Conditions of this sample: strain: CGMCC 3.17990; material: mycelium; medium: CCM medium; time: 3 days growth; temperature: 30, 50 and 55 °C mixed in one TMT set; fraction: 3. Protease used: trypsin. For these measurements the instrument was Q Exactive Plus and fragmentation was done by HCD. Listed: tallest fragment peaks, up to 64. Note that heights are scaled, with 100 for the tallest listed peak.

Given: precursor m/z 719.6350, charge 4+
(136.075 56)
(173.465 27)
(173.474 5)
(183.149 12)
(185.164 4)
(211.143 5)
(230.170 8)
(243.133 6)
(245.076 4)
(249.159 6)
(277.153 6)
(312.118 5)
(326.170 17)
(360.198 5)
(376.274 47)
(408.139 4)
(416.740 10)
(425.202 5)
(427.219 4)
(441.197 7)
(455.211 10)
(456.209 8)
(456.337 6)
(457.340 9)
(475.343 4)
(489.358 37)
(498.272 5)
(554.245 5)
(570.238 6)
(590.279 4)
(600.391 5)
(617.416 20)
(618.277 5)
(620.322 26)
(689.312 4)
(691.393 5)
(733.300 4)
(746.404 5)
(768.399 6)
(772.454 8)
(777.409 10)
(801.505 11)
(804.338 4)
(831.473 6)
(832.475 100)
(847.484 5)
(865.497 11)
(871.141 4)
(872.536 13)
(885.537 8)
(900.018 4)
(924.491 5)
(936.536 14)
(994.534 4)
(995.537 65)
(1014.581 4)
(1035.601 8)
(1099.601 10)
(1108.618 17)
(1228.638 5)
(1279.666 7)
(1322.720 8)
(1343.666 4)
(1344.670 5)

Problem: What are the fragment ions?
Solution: 136.075: immonium Y, 183.149: internal PI-CO, 211.143: internal PI, 230.170: cleaved tag, 245.076: internal DE, 249.159: internal LY-CO, 277.153: internal LY, 326.170: internal DPI, 376.274: y1, 408.139: internal DEY, 441.197: internal DPID, 455.211: internal PIDE, 489.358: y2, 600.391: y3-NH3, 617.416: y3, 618.277: internal PIDEY, 620.322: b3, 689.312: internal PIDEYA, 768.399: y11-H2O(2+), 777.409: y11(2+), 801.505: y5-CH4SO, 832.475: b5, 847.484: y5-H2O, 865.497: y5, 872.536: y6-CH4SO, 936.536: y6, 995.537: b6, 1035.601: y7-CH4SO, 1099.601: y7, 1108.618: b7, 1228.638: y8, 1279.666: y9-CH4SO, 1322.720: b9, 1343.666: y9, 1344.670: y9+i

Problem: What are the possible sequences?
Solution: (tmt)-NFEVLYLVDPIDEYAM(ox)TQLK(tmt) - 99%

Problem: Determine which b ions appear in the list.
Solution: b3, b5, b6, b7 and b9.